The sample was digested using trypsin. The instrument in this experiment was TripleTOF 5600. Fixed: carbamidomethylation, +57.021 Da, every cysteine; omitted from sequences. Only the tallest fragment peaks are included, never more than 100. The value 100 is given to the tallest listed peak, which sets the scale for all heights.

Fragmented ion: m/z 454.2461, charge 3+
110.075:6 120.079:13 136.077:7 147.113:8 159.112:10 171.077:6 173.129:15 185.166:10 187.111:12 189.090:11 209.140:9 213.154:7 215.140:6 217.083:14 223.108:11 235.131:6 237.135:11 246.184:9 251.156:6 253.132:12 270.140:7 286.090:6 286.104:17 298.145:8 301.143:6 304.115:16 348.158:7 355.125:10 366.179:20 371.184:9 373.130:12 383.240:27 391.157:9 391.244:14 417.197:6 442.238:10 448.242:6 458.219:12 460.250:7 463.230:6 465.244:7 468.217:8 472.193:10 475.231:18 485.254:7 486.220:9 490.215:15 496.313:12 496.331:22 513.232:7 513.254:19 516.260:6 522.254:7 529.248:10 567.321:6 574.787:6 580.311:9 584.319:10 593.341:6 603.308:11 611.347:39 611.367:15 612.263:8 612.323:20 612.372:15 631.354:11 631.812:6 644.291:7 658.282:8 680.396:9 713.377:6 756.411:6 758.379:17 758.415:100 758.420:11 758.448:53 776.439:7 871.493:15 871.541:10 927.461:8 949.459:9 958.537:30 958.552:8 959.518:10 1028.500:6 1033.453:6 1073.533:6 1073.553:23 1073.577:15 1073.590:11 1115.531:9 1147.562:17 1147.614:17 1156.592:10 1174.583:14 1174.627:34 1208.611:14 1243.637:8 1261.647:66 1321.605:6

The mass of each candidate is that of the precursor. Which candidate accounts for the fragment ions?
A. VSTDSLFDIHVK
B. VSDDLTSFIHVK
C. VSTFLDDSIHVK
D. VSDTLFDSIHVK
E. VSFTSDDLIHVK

VSTDSLFDIHVK, listed as A.

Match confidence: secure, 99%
Ions assigned: 147.113: y1, 246.184: y2, 383.240: y3, 496.331: y4, 611.347: y5, 758.420: y6, 871.493: y7, 958.537: y8, 1073.553: y9, 1174.627: y10, 1261.647: y11, 187.111: b2, 490.215: b5, 603.308: b6, 1115.531: b10, 593.341: y5-H2O, 1156.592: y10-H2O, 1243.637: y11-H2O, 270.140: b3-H2O, 159.112: a2, 448.242: p-H2O+++, 286.104: int(STD-H2O), 304.115: int(STD), 366.179: int(DIH), 417.197: int(TDSL), 465.244: int(DIHV), 120.079: Imm-F